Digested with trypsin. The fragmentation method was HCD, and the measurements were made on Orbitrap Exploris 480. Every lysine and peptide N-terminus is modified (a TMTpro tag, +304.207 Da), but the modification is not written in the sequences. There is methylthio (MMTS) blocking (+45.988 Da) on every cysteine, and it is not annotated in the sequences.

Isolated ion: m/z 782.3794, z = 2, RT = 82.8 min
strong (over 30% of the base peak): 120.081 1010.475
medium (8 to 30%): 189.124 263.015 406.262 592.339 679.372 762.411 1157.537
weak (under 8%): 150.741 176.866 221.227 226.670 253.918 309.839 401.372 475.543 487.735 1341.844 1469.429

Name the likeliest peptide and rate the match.
TWSTDDFFAGL (99%)

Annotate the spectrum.
189.124	y(2)
406.262	b(1)
592.339	b(2)
679.372	b(3)
1010.475	b(6)
1157.537	b(7)
762.411	b(4)-H2O
120.081	Imm-F

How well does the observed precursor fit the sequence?
The deviation from the calculated m/z of 782.3862 is -8.6 ppm.